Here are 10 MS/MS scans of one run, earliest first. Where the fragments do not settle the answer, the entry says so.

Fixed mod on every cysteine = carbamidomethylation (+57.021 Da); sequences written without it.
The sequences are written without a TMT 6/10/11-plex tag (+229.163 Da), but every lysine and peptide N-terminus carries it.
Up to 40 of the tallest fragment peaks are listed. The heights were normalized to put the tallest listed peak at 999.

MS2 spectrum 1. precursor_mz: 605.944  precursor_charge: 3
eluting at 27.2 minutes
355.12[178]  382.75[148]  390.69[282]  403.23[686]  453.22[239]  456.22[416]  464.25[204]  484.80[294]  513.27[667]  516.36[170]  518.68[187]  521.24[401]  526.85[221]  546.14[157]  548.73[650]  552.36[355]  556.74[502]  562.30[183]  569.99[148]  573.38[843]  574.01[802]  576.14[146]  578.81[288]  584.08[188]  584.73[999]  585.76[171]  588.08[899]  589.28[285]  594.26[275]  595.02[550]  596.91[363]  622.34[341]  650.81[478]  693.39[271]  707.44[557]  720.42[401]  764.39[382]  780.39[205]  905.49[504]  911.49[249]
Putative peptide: MGQM(diox)AMGGAM(ox)GINNR 0.75 / M(diox)GQMAMGGAM(ox)GINNR 0.15
Fragment ions for the first candidate: 573.38 -> y5, 403.23 -> y3, 513.27 -> b8(2+), 548.73 -> b9(2+), 707.44 -> b12(2+), 905.49 -> y9, 650.81 -> b11(2+), 720.42 -> y6, 764.39 -> b13(2+), 622.34 -> b10(2+), 484.80 -> b7(2+), 911.49 -> b6, 453.22 -> y9(2+), 780.39 -> b5, 518.68 -> y10(2+), 516.36 -> y4

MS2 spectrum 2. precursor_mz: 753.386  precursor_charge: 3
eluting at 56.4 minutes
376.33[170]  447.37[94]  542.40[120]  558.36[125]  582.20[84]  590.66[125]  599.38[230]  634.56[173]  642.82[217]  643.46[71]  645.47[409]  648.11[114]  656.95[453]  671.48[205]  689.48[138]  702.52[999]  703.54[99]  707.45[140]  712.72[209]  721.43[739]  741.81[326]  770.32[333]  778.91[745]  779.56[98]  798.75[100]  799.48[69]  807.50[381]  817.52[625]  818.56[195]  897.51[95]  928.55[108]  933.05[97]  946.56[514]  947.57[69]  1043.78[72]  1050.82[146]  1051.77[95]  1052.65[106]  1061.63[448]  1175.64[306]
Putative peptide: AQEIFQDNHEDGPTAK 0.99
Bond coverage: 9 of 15
Fragment ions: 702.52 -> y5, 778.91 -> b11(2+), 817.52 -> y6, 946.56 -> y7 or b6, 656.95 -> y10(2+) or b9(2+), 1061.63 -> b7, 645.47 -> y4, 807.50 -> b12(2+), 1175.64 -> b8, 599.38 -> y9(2+), 671.48 -> b4, 376.33 -> y1, 558.36 -> b3, 542.40 -> y8(2+), 648.11 -> b9-H2O(2+) or y10-H2O(2+), 928.55 -> b6-H2O or y7-H2O, 703.54 -> y5 M+1, 933.05 -> b15-H2O(2+), 897.51 -> b14-H2O(2+), 447.37 -> y2, 1043.78 -> b7-H2O, 643.46 -> a4, 799.48 -> y6-H2O

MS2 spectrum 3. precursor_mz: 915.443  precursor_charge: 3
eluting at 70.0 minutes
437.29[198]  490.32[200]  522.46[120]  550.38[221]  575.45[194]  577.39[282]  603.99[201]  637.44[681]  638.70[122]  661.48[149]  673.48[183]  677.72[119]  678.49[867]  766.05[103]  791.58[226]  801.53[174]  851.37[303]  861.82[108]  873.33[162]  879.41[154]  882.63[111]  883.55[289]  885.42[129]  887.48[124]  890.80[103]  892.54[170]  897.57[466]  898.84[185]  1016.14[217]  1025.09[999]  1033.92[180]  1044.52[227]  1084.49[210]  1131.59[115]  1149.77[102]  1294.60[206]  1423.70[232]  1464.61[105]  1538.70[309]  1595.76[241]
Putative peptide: N(deam)SIQNQESYEDGPCTITSNK 0.70 / NSIQ(deam)NQESYEDGPCTITSNK 0.15 / NSIQN(deam)QESYEDGPCTITSNK 0.05
Fragment ions for the first candidate: 1025.09 -> b16-H2O(2+), 678.49 -> y4, 897.57 -> b6-H2O, 1538.70 -> b11, 851.37 -> y13(2+), 577.39 -> y3, 1595.76 -> b12, 1423.70 -> b10, 1044.52 -> b7, 791.58 -> y5, 1084.49 -> b17(2+), 1294.60 -> b9, 603.99 -> y9(2+), 490.32 -> y2, 575.45 -> y8(2+), 673.48 -> b4, 1033.92 -> b16(2+), 892.54 -> y6, 661.48 -> y10(2+), 887.48 -> a6, 1131.59 -> b8, 1149.77 -> y8

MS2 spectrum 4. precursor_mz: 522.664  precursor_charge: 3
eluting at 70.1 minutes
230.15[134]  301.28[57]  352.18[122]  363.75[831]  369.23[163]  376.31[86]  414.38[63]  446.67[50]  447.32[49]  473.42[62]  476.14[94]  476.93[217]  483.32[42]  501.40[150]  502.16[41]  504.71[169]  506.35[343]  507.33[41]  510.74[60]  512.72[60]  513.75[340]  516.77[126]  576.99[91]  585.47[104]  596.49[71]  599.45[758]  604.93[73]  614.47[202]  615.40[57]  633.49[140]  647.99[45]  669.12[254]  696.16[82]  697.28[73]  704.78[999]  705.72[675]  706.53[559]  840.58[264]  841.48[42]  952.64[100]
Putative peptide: ALSLPEKPPR 0.99
Bond coverage: 7 of 9
Fragment ions: 363.75 -> y4(2+), 599.45 -> b7(2+), 840.58 -> b6, 476.93 -> y6(2+), 614.47 -> b4, 369.23 -> y3, 501.40 -> b3, 633.49 -> y9(2+), 516.77 -> prec-H2O(3+), 352.18 -> y3-NH3, 952.64 -> y6, 576.99 -> y8(2+), 596.49 -> b4-H2O, 414.38 -> b2, 473.42 -> a3, 615.40 -> b4 M+1, 301.28 -> b1, 647.99 -> b8(2+), 841.48 -> b6 M+1, 483.32 -> b3-H2O

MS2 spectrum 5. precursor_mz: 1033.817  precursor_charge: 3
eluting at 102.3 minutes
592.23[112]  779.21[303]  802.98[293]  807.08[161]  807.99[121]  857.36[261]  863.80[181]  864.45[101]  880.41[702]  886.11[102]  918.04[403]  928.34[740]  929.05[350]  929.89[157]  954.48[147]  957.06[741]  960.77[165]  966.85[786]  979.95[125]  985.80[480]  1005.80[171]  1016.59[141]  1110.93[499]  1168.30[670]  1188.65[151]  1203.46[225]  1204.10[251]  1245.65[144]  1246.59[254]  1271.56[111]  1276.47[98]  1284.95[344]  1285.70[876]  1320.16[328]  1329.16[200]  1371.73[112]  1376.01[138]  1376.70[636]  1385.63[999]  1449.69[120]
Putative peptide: CSDAAGYPHATHDLEGPPLDAYSIQGQ 0.85
Bond coverage: 8 of 26
Fragment ions: 928.34 -> b15(2+), 1284.95 -> b22(2+), 1203.46 -> b21(2+), 863.80 -> b14(2+), 807.08 -> b13(2+), 1188.65 -> y11 or b9, 954.48 -> b7, 1245.65 -> y12, 592.23 -> b3, 886.11 -> b23(3+), 864.45 -> y8-NH3

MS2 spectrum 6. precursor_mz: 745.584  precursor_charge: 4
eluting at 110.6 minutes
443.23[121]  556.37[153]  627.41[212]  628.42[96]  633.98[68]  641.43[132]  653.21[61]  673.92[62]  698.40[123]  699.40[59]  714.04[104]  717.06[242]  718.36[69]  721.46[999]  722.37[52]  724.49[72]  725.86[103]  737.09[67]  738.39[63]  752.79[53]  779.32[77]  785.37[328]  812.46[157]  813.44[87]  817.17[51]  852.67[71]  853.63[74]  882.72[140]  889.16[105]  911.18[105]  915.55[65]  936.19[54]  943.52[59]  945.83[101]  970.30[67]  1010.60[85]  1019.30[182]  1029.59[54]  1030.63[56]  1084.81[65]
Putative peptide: GGS(ph)LDINDGHCGTGLGSEMNAALMHR 0.85
Bond coverage: 9 of 25
Fragment ions: 721.46 -> prec-H3PO4(4+), 627.41 -> y5, 1019.30 -> b18(2+), 812.46 -> y7, 556.37 -> y4, 882.72 -> b15(2+), 641.43 -> b5-H3PO4, 698.40 -> y6, 443.23 -> y3, 911.18 -> b16(2+), 628.42 -> y5 M+1, 813.44 -> y7 M+1, 718.36 -> b11(2+), 699.40 -> y6 M+1, 943.52 -> y8

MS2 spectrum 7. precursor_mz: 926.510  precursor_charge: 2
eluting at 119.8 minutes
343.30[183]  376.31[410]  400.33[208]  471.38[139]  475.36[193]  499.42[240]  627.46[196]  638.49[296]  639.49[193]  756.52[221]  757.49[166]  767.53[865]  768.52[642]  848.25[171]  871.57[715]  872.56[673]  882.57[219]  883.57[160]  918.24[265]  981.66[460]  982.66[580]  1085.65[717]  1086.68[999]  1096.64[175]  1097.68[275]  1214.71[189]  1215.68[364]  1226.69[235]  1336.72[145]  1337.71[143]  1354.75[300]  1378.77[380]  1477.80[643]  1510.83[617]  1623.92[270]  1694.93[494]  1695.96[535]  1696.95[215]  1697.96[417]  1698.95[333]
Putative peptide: LGVQEDVDEYVK 0.99
Bond coverage: 11 of 11
Fragment ions: 767.53 -> y4, 1085.65 -> b8, 871.57 -> b6, 981.66 -> y6, 376.31 -> y1, 638.49 -> y3, 499.42 -> b3, 756.52 -> b5, 882.57 -> y5, 400.33 -> b2, 627.46 -> b4, 475.36 -> y2, 1214.71 -> b9, 343.30 -> b1, 1096.64 -> y7, 1336.72 -> y9-NH3, 1337.71 -> y9-NH3 M+1, 471.38 -> a3

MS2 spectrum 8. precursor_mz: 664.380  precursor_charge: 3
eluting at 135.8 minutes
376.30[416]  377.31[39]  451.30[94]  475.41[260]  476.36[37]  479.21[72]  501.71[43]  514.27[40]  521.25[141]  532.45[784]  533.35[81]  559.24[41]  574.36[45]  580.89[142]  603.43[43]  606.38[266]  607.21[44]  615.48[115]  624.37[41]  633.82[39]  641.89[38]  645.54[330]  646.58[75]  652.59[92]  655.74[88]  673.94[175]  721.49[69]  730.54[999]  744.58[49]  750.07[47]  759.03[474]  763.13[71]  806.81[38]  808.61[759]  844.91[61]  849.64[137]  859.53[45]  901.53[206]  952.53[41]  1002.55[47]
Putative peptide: TQN(deam)PMVTGTSVLGVK 0.65 / TQ(deam)NPMVTGTSVLGVK 0.30
Fragment ions for the first candidate: 730.54 -> b12(2+), 532.45 -> y3, 808.61 -> b14(2+), 759.03 -> b13(2+), 376.30 -> y1, 645.54 -> y4, 475.41 -> y2, 901.53 -> b6, 673.94 -> b11(2+), 580.89 -> b9(2+), 521.25 -> b8-H2O(2+), 615.48 -> b10-H2O(2+), 451.30 -> b6(2+), 533.35 -> y3 M+1, 646.58 -> y4 M+1, 721.49 -> b12-H2O(2+), 744.58 -> y5, 750.07 -> b13-H2O(2+), 1002.55 -> b7, 574.36 -> b3, 624.37 -> b10(2+), 377.31 -> y1 M+1, 476.36 -> y2 M+1

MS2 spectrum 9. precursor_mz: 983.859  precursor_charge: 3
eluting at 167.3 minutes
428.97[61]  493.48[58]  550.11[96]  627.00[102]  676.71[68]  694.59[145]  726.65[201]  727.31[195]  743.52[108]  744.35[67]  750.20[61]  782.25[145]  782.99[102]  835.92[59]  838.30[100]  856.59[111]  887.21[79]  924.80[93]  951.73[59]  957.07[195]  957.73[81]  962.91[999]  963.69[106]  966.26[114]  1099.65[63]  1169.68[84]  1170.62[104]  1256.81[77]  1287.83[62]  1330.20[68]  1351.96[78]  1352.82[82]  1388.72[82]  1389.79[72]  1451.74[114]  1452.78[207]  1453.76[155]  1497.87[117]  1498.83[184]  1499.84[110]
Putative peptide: LNATN(deam)IELATVQPGQNFHM(ox)FTK 0.25 / LN(deam)ATNIELATVQPGQNFHM(ox)FTK 0.25 / LNATNIELATVQPGQN(deam)FHM(ox)FTK 0.05
Fragment ions for the first candidate: 726.65 -> y10(2+), 727.31 -> b5-NH3, 1498.83 -> b12, 1451.74 -> y10, 1499.84 -> b12 M+1, 1170.62 -> b9, 1169.68 -> y7, 1352.82 -> b11-H2O, 1099.65 -> b8, 1287.83 -> b21(2+), 750.20 -> b12(2+)

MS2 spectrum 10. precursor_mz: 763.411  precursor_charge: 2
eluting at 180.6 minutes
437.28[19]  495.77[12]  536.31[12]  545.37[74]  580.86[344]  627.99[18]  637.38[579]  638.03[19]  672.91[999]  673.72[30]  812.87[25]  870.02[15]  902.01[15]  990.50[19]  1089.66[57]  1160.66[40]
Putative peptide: LMNETTAVALAY 0.90
Bond coverage: 3 of 11
Fragment ions: 1089.66 -> b8, 1160.66 -> b9, 990.50 -> b7, 437.28 -> y4, 536.31 -> y5

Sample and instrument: The sample is from Homo sapiens. Experimental condition: run type: fraction series; strain: Jurkat; material: cells; health: T-cell acute lymphoblastic leukemia cell line; time: 4 hours; tmt channels: vehicle (DMSO) x3, ALV1 1 µM, ALV2 1 µM; fraction: 24. Proteins were proteolysed with trypsin. Mass spectrometer Orbitrap Fusion Lumos, fragmentation CID. Expect fragment mass errors of up to 0.5 m/z.